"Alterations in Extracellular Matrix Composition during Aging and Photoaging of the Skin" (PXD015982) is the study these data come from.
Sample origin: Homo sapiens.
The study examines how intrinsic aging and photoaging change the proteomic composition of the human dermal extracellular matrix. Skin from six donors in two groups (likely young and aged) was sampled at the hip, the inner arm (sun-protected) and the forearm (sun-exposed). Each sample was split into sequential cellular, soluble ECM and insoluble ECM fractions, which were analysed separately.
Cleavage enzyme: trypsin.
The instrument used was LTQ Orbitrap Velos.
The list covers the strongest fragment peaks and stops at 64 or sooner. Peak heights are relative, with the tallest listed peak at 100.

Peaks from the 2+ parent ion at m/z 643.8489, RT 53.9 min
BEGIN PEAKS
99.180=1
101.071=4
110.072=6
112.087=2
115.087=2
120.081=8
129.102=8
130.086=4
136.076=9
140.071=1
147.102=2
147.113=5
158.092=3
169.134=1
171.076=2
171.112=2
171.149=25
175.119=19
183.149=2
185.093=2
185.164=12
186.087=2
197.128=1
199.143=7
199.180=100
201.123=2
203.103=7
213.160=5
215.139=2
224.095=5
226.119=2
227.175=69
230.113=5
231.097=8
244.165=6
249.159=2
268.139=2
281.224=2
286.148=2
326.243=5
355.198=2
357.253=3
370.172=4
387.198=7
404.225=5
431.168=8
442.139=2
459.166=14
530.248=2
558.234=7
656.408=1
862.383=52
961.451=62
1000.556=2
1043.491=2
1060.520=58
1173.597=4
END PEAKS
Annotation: 110.072 immonium H | 120.081 immonium F | 129.102 y1-H2O | 130.086 y1-NH3 | 147.113 y1 | 185.164 LV-CO internal | 199.180 a2 | 201.123 VT internal | 213.160 LV internal | 227.175 b2 | 244.165 y2 | 326.243 b3 | 961.451 y8 | 1043.491 y9-NH3 | 1060.520 y9 | 1173.597 y10
Best hit: ILVTSFNHMPK
Reliability: 98%
Formula: C59H95N15O15S | Cleavages seen: 5 of 10 | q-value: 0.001 | Source protein: Slit homolog 3 protein (SLIT3, O75094) | Position in protein: 196-206 | Precursor neutral mass: 1285.683 Da | Residues whose order the peaks leave open: T4-M9